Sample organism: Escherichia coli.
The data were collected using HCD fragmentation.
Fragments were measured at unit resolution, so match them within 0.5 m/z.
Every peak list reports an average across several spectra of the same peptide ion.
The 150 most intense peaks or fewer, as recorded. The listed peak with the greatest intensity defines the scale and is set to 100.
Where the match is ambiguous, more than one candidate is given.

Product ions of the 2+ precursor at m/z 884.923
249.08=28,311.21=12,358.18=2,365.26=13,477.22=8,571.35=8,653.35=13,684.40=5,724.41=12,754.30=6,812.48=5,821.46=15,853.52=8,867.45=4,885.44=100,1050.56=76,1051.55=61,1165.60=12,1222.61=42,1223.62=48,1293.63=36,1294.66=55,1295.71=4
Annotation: 653.35 y5, 724.41 y6 +A, 477.22 y8²⁺ +TQ, 1050.56 y9 +P, 1165.60 y10 +D, 1222.61 y11 +G, 1293.63 y12 +A, 249.08 a2, 1051.55 y9 iso1
Candidate peptides:
* FEAQAGDPTQALETYK (confidence 90%)
Mods: none
Molecular formula: C78H117N19O28
Theoretical neutral mass: 1767.8315 Da
Share of listed intensity explained: 50%
Backbone bonds with an ion: 7 of 15
Residues the ladder does not order: F1-Q4, T9-Q10, L12-K16